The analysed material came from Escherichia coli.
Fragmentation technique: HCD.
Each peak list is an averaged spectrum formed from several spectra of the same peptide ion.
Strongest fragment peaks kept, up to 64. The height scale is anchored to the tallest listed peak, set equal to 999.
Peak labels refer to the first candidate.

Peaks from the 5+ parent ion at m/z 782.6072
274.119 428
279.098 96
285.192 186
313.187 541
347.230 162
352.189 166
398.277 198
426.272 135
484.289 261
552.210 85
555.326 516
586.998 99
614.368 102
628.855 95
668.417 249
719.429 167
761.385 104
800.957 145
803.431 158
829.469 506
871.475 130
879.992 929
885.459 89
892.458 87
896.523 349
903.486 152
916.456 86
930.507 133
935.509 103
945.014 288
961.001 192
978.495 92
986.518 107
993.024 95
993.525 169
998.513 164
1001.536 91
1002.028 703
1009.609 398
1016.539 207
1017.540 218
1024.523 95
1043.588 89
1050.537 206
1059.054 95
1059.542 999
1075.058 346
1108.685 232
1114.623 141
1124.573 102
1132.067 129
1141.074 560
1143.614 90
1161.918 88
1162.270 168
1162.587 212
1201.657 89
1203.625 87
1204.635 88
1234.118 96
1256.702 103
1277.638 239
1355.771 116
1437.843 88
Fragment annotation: 347.230 = y3, 484.289 = y4, 555.326 = y5, 668.417 = y6, 896.523 = y8, 1009.609 = y9, 1437.843 = y13, 719.429 = y13^2+, 800.957 = y14^2+, 829.469 = y15^2+, 879.992 = y16^2+, 586.998 = y16^3+, 1002.028 = y18^2+, 1059.542 = y19^2+, 1141.074 = y20^2+, 1234.118 = y21^2+, 1277.638 = y22^2+, 1161.918 = y30^3+, 313.187 = b4, 426.272 = b5, 916.456 = b9, 1143.614 = b11, 1256.702 = b12, 628.855 = b12^2+, 1355.771 = b13, 871.475 = y16-NH3^2+, 935.509 = y17-H2O^2+, 993.024 = y18-H2O^2+, 1050.537 = y19-H2O^2+, 1132.067 = y20-H2O^2+, 285.192 = a4, 398.277 = a5, 274.119 = int(SW), 279.098 = int(YD), 552.210 = int(SWYD), 993.525 = y18-H2O^2+ 13C, 1162.270 = y30^3+ 13C, 1162.587 = y30^3+ 13C2
Candidate sequences:
#1 AGIALNDNFVKLVSWYDN[Deamidated]ETGYSNKVLDLIAHISK (99%)
Modified residues: deamidation on N18
Chemical formula: C178H274N44O55
Calculated mass: 3907.9996 Da
Source protein: Glyceraldehyde-3-phosphate dehydrogenase A (gapA, P0A9B2)
Residues the ladder does not order: A1-A4, N6-F9, V10-K11, N18-E19, S23-V26, D28-L29, I33-K35